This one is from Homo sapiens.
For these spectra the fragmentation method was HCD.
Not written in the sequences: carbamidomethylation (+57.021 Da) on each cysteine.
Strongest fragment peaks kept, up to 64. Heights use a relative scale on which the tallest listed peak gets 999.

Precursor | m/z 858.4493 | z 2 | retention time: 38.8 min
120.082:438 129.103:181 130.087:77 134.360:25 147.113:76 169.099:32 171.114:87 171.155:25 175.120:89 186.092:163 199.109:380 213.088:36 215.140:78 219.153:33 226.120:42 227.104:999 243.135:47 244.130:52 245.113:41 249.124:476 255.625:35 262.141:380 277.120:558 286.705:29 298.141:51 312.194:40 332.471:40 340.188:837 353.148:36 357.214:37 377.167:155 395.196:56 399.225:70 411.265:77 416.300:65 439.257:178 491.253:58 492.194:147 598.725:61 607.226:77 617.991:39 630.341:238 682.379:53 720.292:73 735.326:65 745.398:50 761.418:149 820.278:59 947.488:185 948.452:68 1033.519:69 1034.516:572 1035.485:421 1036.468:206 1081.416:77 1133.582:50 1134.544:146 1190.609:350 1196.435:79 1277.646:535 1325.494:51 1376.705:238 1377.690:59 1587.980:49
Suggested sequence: PEIVSGVSGESEQ(deam)KLR (prob. 0.99)
Elemental formula: C72H122N20O28
Intensity explained: 50%
Bonds covered: 10 of 15
Organism: Homo sapiens
Order taken from the database: P1-E2, G9-E10, S11-Q13, K14-L15
Peak annotations:
- 175.120: y1
- 416.300: y3
- 761.418: y6
- 947.488: y8
- 1034.516: y9
- 1133.582: y10
- 1190.609: y11
- 1277.646: y12
- 1376.705: y13
- 745.398: y14++
- 227.104: b2
- 340.188: b3
- 439.257: b4
- 682.379: b7
- 199.109: a2
- 312.194: a3
- 411.265: a4
- 215.140: int(EI-CO)
- 226.120: int(VSG-H2O)
- 243.135: int(EI)
- 244.130: int(VSG)
- 357.214: int(IVSG)